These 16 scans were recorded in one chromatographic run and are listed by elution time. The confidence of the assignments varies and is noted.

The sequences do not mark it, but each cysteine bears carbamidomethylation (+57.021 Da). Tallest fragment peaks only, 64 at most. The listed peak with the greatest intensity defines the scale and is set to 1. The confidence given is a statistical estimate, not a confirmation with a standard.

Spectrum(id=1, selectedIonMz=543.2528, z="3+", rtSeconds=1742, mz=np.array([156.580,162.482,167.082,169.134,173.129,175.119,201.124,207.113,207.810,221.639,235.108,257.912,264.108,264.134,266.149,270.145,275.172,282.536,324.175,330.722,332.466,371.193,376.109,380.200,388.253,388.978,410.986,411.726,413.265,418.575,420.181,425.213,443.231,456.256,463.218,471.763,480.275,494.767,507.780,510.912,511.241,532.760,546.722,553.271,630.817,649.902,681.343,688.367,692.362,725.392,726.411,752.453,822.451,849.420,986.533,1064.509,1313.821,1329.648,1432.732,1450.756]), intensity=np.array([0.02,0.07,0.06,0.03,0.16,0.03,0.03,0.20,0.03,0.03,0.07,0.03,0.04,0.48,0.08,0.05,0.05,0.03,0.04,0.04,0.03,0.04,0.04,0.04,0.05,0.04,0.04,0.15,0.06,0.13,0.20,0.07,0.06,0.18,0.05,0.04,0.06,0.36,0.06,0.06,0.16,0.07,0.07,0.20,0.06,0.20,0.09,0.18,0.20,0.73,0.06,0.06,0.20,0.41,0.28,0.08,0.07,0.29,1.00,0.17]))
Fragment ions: y8+ at 849.420, y14-H3PO4+ at 1329.648, y5+ at 553.271, a2+ at 173.129, y11+ at 1064.509, y8++ at 425.213, y11++ at 532.760, y13++ at 630.817, b3-H3PO4+ at 270.145, b2+ at 201.124
Possible peptides:
1. SLS(+79.97)PVGASPAQGPHDK [85%]
2. S(+79.97)LSPVGASPAQGPHDK [5%]
Positional isomers that this scan does not fully resolve.
PTMs: phosphorylation on S3
Elemental formula: C66H107N20O26P
Calculated mass: 1626.7403 Da
Explained intensity: 18%

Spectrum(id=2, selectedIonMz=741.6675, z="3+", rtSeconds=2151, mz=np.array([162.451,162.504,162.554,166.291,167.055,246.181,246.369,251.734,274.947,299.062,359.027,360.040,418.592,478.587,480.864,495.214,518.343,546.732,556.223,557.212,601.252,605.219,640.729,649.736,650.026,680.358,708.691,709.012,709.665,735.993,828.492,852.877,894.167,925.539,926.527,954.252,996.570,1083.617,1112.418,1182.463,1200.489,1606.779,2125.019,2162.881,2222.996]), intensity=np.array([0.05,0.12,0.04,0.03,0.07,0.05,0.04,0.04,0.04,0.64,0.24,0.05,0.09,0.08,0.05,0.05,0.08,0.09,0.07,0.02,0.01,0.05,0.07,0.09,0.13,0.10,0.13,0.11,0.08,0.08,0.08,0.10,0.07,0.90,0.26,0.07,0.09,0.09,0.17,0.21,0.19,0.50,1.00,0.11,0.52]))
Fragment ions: y9+ at 925.539, precursor+ at 2222.996, b12-H3PO4+ at 1200.489, precursor-H3PO4+++ at 709.012, y11+ at 1083.617, b12++ at 649.736, y10+ at 996.570, y8+ at 828.492, precursor-NH3+++ at 735.993, b12-H2O++ at 640.729, b11-H2O++ at 605.219, y2+ at 246.181, b2++ at 162.554
Possible peptides:
1. S(+79.97)RTDSDSSSHSAPPLSGVEVK [55%]
2. SRTDSDSSS(+79.97)HSAPPLSGVEVK [10%]
3. SRTDS(+79.97)DSSSHSAPPLSGVEVK [10%]
4. SRTDSDS(+79.97)SSHSAPPLSGVEVK [5%]
5. something unlisted [20%]
Positional isomers that this scan does not fully resolve.

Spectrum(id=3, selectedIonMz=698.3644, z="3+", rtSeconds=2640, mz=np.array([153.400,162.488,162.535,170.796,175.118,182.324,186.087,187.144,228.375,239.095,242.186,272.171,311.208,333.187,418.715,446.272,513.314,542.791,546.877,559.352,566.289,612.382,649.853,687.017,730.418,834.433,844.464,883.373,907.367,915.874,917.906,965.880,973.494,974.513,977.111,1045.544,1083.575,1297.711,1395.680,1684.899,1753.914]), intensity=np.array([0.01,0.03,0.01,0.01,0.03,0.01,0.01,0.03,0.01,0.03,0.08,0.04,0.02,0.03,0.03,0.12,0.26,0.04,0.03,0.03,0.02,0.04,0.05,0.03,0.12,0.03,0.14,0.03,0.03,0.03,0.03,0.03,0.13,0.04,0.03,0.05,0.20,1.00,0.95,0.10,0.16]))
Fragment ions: y17-H3PO4+ at 1753.914, y8+ at 844.464, y9+ at 973.494, y4+ at 446.272, y7+ at 730.418, y16+ at 1684.899, b2+ at 242.186, b7+ at 834.433, y1+ at 175.118, y5+ at 559.352, y3+ at 333.187, b3-H3PO4+ at 311.208
Possible peptides:
1. LKS(+79.97)PSKLNTAENGNILASR [95%]
PTMs: phosphorylation on S3
Elemental formula: C85H150N27O32P
Calculated mass: 2092.0678 Da
Explained intensity: 24%
Source protein: E3 ubiquitin-protein ligase UBR4 isoform X1 (LOC113068857, A0A6P6MM84)
Location: 620-638

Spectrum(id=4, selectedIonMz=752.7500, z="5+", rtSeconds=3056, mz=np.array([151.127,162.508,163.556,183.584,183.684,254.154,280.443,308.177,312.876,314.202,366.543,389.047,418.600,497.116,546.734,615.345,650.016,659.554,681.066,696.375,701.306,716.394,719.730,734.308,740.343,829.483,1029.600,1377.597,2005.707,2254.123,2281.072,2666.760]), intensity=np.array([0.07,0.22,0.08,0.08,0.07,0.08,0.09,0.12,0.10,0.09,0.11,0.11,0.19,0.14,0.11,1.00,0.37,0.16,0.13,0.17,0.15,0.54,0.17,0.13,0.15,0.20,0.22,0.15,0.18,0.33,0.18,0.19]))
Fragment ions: y6+ at 615.345, y7+ at 716.394, y10+ at 1029.600, y8+ at 829.483, y6++ at 308.177
Possible peptides:
1. RGS(+79.97)GVTVSSDDHQTS(+79.97)PGPHHPPHSLSLLTPGSQVK [5%]
2. RGSGVTVSSDDHQTS(+79.97)PGPHHPPHS(+79.97)LSLLTPGSQVK [5%]
3. RGSGVTVS(+79.97)SDDHQTS(+79.97)PGPHHPPHSLSLLTPGSQVK [5%]
4. RGSGVT(+79.97)VSSDDHQTS(+79.97)PGPHHPPHSLSLLTPGSQVK [5%]
5. something unlisted [80%]
Positional isomers that this scan does not fully resolve.

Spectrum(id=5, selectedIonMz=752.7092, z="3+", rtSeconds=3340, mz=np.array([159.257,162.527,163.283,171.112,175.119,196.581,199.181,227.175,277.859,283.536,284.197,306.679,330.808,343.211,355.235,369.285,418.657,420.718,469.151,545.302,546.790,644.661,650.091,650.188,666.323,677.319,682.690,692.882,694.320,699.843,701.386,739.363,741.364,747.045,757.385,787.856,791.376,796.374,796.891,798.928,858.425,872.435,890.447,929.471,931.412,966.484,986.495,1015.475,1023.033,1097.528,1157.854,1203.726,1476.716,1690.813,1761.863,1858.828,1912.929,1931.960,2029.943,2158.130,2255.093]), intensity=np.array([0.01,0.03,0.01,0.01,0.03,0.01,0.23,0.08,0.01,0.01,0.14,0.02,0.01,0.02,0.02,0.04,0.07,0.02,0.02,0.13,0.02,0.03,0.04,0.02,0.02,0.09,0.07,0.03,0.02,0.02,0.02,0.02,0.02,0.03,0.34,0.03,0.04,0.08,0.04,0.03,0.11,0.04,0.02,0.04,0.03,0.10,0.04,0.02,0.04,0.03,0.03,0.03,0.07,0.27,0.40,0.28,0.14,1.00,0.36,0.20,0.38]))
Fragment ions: y19-H3PO4+ at 1931.960, y17-H3PO4+ at 1761.863, y19+ at 2029.943, y7+ at 757.385, y16-H3PO4+ at 1690.813, a2+ at 199.181, b3+ at 284.197, y5+ at 545.302, y8+ at 858.425, y19-H3PO4++ at 966.484, y19+++ at 677.319, b2+ at 227.175, y15-H3PO4++ at 796.374, y14-H3PO4+ at 1476.716, y10+ at 986.495, y20-H3PO4++ at 1023.033, y9+ at 929.471, y14++ at 787.856, precursor-NH3+++ at 747.045, y1+ at 175.119, y11-NH3+ at 1097.528, b14-H2O++ at 741.364, b13++ at 699.843, b14-H3PO4++ at 701.386, y3+ at 343.211, int(LGLA) at 355.235, y19++ at 1015.475, y7-H2O+ at 739.363, y8-H2O++ at 420.718, int(LG) at 171.112
Possible peptides:
1. ILGLAVDRHS(+79.97)QGATPDTTPAR [99%]
PTMs: phosphorylation on S10
Elemental formula: C92H155N30O34P
Calculated mass: 2255.1060 Da
Explained intensity: 69%
Source protein: Ankyrin-2b isoform X1 (ank2b, A0A6P6PQP8)
Location: 2714-2734

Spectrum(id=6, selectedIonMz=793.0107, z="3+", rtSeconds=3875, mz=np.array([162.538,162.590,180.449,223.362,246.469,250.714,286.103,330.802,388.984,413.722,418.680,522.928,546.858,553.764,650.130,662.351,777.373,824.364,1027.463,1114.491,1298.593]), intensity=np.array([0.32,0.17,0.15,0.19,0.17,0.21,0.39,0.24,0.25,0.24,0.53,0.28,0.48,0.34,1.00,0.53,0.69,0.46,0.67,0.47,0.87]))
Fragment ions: y12+ at 1298.593, y7+ at 777.373, y9+ at 1027.463, y6+ at 662.351, y10+ at 1114.491, b3-H2O+ at 286.103
Possible peptides:
1. DTSSAIISHS(+79.97)PSSSYDTSVEAR [35%]
2. DTSSAIIS(+79.97)HSPSSSYDTSVEAR [10%]
3. DTS(+79.97)SAIISHSPSSSYDTSVEAR [5%]
4. DT(+79.97)SSAIISHSPSSSYDTSVEAR [5%]
5. something unlisted [45%]
Positional isomers that this scan does not fully resolve.

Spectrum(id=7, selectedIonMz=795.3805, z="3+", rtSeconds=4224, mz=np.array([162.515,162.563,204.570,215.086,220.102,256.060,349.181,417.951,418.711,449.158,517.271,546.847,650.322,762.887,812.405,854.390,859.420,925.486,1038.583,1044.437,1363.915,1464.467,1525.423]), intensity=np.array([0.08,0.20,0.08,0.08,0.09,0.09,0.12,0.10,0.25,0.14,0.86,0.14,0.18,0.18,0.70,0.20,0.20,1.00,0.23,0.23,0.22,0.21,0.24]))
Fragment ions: b9+ at 925.486, y5+ at 517.271, b8+ at 812.405, y10+ at 1044.437, b10+ at 1038.583, y9-H3PO4+ at 859.420, y3+ at 349.181
Possible peptides:
1. VAAHTANFLLNTSSGTTT(+79.97)PASSR [50%]
2. VAAHTANFLLNTSSGT(+79.97)TTPASSR [20%]
3. VAAHTANFLLNTSSGTT(+79.97)TPASSR [15%]
4. something unlisted [15%]
Positional isomers that this scan does not fully resolve.
Source protein: ATP-citrate synthase (aclya, A0A6P6JZA2)
Location: 430-452

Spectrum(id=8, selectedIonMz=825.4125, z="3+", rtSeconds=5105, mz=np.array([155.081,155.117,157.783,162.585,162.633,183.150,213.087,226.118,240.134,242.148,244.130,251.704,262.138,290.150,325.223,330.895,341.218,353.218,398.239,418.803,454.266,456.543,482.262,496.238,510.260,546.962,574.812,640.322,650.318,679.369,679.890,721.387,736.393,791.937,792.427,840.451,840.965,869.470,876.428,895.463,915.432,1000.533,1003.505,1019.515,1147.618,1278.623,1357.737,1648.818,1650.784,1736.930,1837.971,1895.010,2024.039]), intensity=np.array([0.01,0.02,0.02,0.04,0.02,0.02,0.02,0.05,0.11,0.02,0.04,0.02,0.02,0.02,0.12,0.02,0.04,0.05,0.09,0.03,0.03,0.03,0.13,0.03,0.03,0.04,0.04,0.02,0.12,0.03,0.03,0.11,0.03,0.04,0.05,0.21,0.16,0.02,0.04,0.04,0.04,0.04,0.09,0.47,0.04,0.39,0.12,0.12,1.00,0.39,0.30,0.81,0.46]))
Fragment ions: y10+ at 1019.515, y17+ at 1736.930, y16++ at 840.451, y13+ at 1357.737, y7+ at 721.387, y4+ at 398.239, int(AGP) at 226.118, y11+ at 1147.618, y15++ at 791.937, y3+ at 341.218, y13++ at 679.369, y10++ at 510.260, b7-H3PO4+ at 640.322
Possible peptides:
1. S(+79.97)LSLEGAGPPQPLKPSNPPEGPPK [65%]
2. SLS(+79.97)LEGAGPPQPLKPSNPPEGPPK [20%]
Positional isomers that this scan does not fully resolve.
Source protein: Multivesicular body subunit 12A (LOC113080613, A0A6P6NHX8)
Location: 169-192

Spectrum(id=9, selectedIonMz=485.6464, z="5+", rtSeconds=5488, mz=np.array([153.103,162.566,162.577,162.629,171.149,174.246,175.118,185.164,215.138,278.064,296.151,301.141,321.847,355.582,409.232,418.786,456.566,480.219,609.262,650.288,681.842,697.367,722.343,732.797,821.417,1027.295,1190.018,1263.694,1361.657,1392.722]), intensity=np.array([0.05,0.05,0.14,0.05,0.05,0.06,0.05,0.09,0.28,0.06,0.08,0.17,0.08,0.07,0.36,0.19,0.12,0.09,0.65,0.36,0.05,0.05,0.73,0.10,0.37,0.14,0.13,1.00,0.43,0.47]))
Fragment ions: y12-H3PO4+ at 1263.694, b7+ at 722.343, b6+ at 609.262, y13-H3PO4+ at 1392.722, y12+ at 1361.657, b8+ at 821.417, y3+ at 409.232, int(TL) at 215.138, b5+ at 480.219, y1+ at 175.118
Possible peptides:
1. VDHGAEIVIETLRLSGGTS(+79.97)PHR [70%]
2. VDHGAEIVIETLRLS(+79.97)GGTSPHR [10%]
3. VDHGAEIVIETLRLSGGT(+79.97)SPHR [5%]
4. something unlisted [15%]
Positional isomers that this scan does not fully resolve.
Source protein: Microtubule-associated protein (LOC113108378, A0A6P6Q501)
Location: 1659-1680

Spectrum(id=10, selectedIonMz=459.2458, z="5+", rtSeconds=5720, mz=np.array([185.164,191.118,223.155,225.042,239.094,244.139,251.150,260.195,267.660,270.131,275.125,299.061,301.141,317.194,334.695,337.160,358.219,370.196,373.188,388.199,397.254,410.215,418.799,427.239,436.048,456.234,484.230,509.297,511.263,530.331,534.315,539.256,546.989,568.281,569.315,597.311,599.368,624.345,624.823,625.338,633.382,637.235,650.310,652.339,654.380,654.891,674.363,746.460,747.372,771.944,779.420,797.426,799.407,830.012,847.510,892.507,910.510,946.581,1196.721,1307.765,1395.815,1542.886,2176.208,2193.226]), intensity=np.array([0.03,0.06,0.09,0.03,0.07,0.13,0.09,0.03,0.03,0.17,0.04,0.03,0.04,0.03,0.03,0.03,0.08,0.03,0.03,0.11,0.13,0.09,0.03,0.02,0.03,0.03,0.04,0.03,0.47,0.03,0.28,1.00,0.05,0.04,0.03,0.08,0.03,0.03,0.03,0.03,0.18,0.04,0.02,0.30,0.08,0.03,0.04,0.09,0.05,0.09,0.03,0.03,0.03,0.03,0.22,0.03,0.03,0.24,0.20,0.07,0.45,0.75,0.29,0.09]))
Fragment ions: b5-H3PO4+ at 539.256, y13+ at 1542.886, y12+ at 1395.815, b6-H3PO4+ at 652.339, y4+ at 534.315, y8+ at 946.581, y7+ at 847.510, y10+ at 1196.721, y5+ at 633.382, b5-H3PO4++ at 270.131, b2+ at 244.139, y3+ at 397.254, int(HI-CO) at 223.155, b4-H3PO4+ at 410.215, int(HI) at 251.150, y13++ at 771.944, y6+ at 746.460, y11-NH3++ at 654.380, y11-NH3+ at 1307.765, b5+ at 637.235, int(FAQH) at 484.230, int(HH) at 275.125, b12-H3PO4++ at 674.363, b10-H3PO4++ at 568.281, int(AQH) at 337.160, y5++ at 317.194, b11-H3PO4++ at 624.823, y2+ at 260.195, b7-H3PO4+ at 799.407, y9++ at 530.331, y4++ at 267.660
Possible peptides:
1. RSPS(+79.97)ELFAQHIVTIVHHIK [85%]
2. RS(+79.97)PSELFAQHIVTIVHHIK [15%]
Positional isomers that this scan does not fully resolve.
PTMs: phosphorylation on S4
Elemental formula: C101H163N30O29P
Calculated mass: 2291.1940 Da
Explained intensity: 72%

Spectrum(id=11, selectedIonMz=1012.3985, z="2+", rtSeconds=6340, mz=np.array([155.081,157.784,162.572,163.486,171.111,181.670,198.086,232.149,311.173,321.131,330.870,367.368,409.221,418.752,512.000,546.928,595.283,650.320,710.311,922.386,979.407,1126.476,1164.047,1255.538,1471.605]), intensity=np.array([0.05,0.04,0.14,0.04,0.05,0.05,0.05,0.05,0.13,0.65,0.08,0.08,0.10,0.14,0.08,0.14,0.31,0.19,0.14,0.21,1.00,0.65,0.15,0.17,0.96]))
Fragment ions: y9+ at 979.407, y13+ at 1471.605, y10+ at 1126.476, y5+ at 595.283, y8+ at 922.386, y11+ at 1255.538, y6+ at 710.311, y3+ at 409.221, int(GP) at 155.081
Possible peptides:
1. GSS(+79.97)QLSEEFGPDDGESFR [60%]
2. GS(+79.97)SQLSEEFGPDDGESFR [30%]
Positional isomers that this scan does not fully resolve.

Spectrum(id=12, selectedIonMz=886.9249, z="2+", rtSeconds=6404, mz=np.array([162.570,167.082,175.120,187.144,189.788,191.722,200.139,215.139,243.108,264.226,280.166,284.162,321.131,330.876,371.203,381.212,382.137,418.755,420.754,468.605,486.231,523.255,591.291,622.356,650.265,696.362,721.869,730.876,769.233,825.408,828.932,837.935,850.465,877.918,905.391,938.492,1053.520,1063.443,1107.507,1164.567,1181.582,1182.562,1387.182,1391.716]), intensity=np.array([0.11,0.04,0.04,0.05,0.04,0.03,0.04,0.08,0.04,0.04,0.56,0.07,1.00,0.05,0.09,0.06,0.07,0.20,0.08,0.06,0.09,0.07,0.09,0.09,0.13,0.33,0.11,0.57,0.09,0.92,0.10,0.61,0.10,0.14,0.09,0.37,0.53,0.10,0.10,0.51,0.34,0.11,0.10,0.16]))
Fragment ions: y7+ at 825.408, precursor-H3PO4++ at 837.935, y13-H3PO4++ at 730.876, y9+ at 1053.520, y8+ at 938.492, y10+ at 1181.582, y12++ at 696.362, y12+ at 1391.716, precursor-H2O++ at 877.918, b8-H3PO4+ at 850.465, y3+ at 371.203, y4+ at 486.231, b6-H3PO4+ at 622.356, y10++ at 591.291, b2+ at 215.139, b3+ at 382.137, b3-H3PO4+ at 284.162, b4-H3PO4+ at 381.212, a2+ at 187.144
Possible peptides:
1. TLS(+79.97)PLQDLPEIDHSK [99%]
PTMs: phosphorylation on S3
Elemental formula: C74H122N19O29P
Calculated mass: 1771.8393 Da
Explained intensity: 56%
Source protein: Microtubule-associated protein 1B-like (LOC113049537, A0A6P6K7B5)
Location: 1093-1107

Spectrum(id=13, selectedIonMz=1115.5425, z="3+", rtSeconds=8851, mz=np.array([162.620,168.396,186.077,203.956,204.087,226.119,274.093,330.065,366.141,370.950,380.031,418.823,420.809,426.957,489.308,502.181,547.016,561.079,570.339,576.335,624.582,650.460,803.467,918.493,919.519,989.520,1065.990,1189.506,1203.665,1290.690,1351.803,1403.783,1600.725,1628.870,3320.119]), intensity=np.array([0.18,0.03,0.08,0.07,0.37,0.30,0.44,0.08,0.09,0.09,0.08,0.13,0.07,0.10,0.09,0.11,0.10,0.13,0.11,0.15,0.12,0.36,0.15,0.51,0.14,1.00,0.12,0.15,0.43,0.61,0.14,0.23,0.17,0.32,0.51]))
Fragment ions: y10+ at 989.520, y13+ at 1290.690, y9+ at 918.493, y12+ at 1203.665, y16+ at 1628.870, int(PQ) at 226.119, y14+ at 1403.783, y8+ at 803.467, y6+ at 576.335, b5+ at 570.339, y5+ at 489.308
Possible peptides:
1. RLSNVSSSGSINMTDS(+79.97)PQLSTLADQVSASLAK [45%]
2. RLSNVSSSGS(+79.97)INMTDSPQLSTLADQVSASLAK [10%]
3. RLSNVS(+79.97)SSGSINMTDSPQLSTLADQVSASLAK [10%]
4. RLSNVSS(+79.97)SGSINMTDSPQLSTLADQVSASLAK [10%]
5. something unlisted [25%]
Positional isomers that this scan does not fully resolve.

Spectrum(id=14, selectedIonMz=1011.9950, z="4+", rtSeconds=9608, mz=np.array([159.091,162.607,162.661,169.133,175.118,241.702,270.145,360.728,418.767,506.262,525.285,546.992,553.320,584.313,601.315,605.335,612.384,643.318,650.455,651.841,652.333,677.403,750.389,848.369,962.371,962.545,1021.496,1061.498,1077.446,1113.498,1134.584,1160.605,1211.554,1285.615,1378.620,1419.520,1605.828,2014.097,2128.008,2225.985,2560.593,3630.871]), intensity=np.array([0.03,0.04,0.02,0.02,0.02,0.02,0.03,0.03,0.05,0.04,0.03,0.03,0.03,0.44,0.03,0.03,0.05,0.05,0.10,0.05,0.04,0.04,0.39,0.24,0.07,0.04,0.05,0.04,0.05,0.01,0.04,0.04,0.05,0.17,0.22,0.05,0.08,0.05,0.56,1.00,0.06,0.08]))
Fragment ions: y19+ at 2225.985, y19-H3PO4+ at 2128.008, y5+ at 584.313, y7-H3PO4+ at 750.389, y7+ at 848.369, b16-H2O+ at 1605.828, b20+ at 2014.097, y9+ at 1077.446, y21++ at 1211.554, b9+ at 962.545, b6+ at 677.403, int(PPPVD) at 506.262, b10++ at 525.285, immonium W at 159.091, y1+ at 175.118, y19++ at 1113.498
Possible peptides:
1. EALHIIGDISTSTVSVPVPPPVDDTWIQNDPS(+79.97)PPSQR [90%]
PTMs: phosphorylation on S32
Elemental formula: C175H275N46O62P
Calculated mass: 4043.9518 Da
Explained intensity: 68%

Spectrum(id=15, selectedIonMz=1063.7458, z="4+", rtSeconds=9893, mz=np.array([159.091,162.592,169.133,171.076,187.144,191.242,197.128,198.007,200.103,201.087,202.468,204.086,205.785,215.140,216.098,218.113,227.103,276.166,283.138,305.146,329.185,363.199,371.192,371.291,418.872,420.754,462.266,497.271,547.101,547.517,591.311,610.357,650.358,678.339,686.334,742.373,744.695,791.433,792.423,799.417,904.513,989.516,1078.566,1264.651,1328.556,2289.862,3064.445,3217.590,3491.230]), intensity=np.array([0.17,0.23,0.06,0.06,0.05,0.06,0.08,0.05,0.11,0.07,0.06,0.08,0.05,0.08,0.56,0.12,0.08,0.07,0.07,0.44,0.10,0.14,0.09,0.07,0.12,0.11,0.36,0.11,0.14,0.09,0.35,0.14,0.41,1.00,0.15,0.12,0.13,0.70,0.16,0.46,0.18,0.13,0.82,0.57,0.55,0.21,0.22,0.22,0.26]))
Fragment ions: y6+ at 678.339, y10+ at 1078.566, y7+ at 791.433, y11+ at 1264.651, b2+ at 216.098, b8-NH3+ at 799.417, y4+ at 462.266, y5+ at 591.311, y8+ at 904.513, immonium W at 159.091, y3+ at 363.199, b6-H2O+ at 610.357, b3+ at 329.185, int(TL) at 215.140, int(PE) at 227.103, int(TL-H2O) at 197.128, y2+ at 276.166, int(TL-CO) at 187.144
Possible peptides:
1. NTLLSVSTNVNNSTSESQNPEEDDGQNLWSSILSEVSTR [90%]
PTMs: none
Elemental formula: C174H279N51O73
Calculated mass: 4250.9687 Da
Explained intensity: 55%
Source protein: Dynein light intermediate chain (dync1li1, A0A6P6RKI6)
Location: 7-45

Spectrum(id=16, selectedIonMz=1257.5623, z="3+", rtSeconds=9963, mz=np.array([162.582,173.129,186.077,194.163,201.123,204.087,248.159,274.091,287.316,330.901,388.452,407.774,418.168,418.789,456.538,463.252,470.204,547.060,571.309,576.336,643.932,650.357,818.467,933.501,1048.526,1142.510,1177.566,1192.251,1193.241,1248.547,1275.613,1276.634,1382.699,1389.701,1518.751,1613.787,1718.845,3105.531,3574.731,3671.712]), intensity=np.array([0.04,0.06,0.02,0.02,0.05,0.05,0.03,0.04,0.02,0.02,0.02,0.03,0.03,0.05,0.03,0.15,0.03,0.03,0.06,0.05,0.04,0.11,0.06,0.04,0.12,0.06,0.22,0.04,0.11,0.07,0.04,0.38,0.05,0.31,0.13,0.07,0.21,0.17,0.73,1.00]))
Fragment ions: y11+ at 1276.634, y12+ at 1389.701, y10+ at 1177.566, y15+ at 1718.845, y27+ at 3105.531, y4+ at 463.252, y13+ at 1518.751, y9+ at 1048.526, y7+ at 818.467, a2+ at 173.129, b20-H3PO4++ at 1142.510, y24++ at 1382.699, b2+ at 201.123, y5+ at 576.336, y8+ at 933.501, y2+ at 248.159
Possible peptides:
1. SLMS(+79.97)S(+79.97)PEDLTKDFEALKAEEIVEDDEILSQTK [75%]
2. SLMSS(+79.97)PEDLT(+79.97)KDFEALKAEEIVEDDEILSQTK [5%]
3. something unlisted [20%]
Positional isomers that this scan does not fully resolve.

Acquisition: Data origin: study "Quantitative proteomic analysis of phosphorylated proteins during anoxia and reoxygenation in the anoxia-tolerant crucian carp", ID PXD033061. The sample was obtained from Carassius carassius. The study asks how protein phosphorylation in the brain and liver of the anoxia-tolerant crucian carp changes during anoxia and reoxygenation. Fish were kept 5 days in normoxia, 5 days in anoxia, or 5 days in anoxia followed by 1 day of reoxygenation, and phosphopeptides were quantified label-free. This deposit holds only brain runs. Sample conditions: material: brain; extract: phosphopeptides (TiO2 enrichment). Proteins were cut into peptides with trypsin. Measured on Q Exactive.